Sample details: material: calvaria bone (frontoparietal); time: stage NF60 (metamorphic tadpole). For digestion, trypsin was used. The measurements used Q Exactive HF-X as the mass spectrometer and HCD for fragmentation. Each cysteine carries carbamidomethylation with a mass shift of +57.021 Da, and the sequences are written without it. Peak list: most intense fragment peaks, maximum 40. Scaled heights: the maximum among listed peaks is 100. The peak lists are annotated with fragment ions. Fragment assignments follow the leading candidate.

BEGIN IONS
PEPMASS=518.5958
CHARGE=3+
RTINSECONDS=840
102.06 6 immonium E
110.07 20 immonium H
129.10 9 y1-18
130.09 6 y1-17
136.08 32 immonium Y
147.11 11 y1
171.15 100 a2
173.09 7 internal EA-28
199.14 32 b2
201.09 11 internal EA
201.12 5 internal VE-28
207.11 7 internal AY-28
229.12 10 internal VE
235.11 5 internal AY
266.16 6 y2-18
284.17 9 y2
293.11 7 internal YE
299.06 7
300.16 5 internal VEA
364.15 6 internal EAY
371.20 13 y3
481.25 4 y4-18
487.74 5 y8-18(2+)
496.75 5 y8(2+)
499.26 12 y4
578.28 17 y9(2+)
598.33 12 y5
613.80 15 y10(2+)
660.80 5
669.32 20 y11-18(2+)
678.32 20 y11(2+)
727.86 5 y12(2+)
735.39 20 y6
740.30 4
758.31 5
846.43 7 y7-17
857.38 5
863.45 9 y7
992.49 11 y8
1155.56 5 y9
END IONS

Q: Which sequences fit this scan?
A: VVEAYEQHVQSHK
Estimated confidence: 99%

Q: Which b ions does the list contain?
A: b2.

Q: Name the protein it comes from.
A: Fetuin-B (hrg.L, A0A1L8G9Z5), residues 60 to 72 (other genes whose proteins hold it: 1).